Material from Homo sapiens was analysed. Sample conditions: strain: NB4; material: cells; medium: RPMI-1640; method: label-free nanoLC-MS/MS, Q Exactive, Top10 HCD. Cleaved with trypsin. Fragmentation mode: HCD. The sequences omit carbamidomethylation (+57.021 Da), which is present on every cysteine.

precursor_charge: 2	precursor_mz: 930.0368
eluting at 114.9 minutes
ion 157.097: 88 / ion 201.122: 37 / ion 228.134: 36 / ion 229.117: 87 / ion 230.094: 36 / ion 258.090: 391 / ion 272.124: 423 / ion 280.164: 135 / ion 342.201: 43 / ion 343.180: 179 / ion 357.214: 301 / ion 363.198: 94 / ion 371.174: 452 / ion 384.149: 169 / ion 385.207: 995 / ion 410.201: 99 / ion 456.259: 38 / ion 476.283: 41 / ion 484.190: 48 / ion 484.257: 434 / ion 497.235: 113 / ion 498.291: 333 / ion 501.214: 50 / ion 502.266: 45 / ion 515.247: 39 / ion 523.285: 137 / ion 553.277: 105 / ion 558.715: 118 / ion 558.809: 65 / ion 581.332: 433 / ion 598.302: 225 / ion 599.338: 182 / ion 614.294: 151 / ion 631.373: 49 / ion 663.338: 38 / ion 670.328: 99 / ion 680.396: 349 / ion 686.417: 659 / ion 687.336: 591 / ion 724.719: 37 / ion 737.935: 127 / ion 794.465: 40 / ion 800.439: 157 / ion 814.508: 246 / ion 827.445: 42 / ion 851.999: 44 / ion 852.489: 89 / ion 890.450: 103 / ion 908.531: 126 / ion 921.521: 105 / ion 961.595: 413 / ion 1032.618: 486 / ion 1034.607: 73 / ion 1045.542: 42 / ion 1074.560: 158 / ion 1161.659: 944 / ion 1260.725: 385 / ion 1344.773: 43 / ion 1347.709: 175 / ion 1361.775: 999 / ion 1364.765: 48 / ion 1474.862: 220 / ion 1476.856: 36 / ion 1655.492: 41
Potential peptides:
1. [Carbamyl]-LDLITVEAFKPILSTR	99%
Mods: carbamylation on the N-terminus; Error: +1.4 ppm; Species: Homo sapiens; Residues the ladder does not order: A8-F9, P11-I12, S14-R16
Ions assigned:
157.10,b1
201.12,TV internal
229.12,DL internal
272.12,b2
342.20,DLI internal
357.21,a3
363.20,y3
385.21,b3
476.28,y4
498.29,b4
581.33,y10(2+)
599.34,b5
680.40,b6-H2O
686.42,y6
737.94,y13(2+)
794.47,y14(2+)
814.51,y7
827.45,b7
852.00,y15(2+)
921.52,precursor-NH3(2+)
1032.62,y9
1045.54,b9
1161.66,y10
1260.73,y11
1361.78,y12
1474.86,y13